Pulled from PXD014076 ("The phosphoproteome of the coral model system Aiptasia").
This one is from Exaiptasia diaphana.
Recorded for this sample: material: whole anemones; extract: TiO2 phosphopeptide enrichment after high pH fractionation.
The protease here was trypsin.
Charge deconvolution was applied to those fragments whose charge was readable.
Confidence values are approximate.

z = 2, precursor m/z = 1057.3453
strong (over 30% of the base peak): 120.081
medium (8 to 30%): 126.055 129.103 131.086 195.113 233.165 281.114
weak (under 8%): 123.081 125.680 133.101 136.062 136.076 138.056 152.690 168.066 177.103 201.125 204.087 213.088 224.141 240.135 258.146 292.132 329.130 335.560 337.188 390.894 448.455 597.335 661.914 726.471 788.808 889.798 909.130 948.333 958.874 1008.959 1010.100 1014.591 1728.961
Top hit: KESESES(ph)DDDM(ox)GFS(ph)LFD
Conf.: unlikely, 15%
Runners-up: KESES(ph)ESDDDM(ox)GFS(ph)LFD [unlikely, 15%]; KES(ph)ESESDDDM(ox)GFS(ph)LFD [unlikely, 15%]; KES(ph)ESES(ph)DDDM(ox)GFSLFD [unlikely, 5%]; none of these [possible, 50%]
The site of the modification is ambiguous.
Neutral mass: 2112.676 Da
Labelled peaks for the first candidate:
120.081 → Imm-F
281.114 → y2
258.146 → b2
240.135 → b2-H2O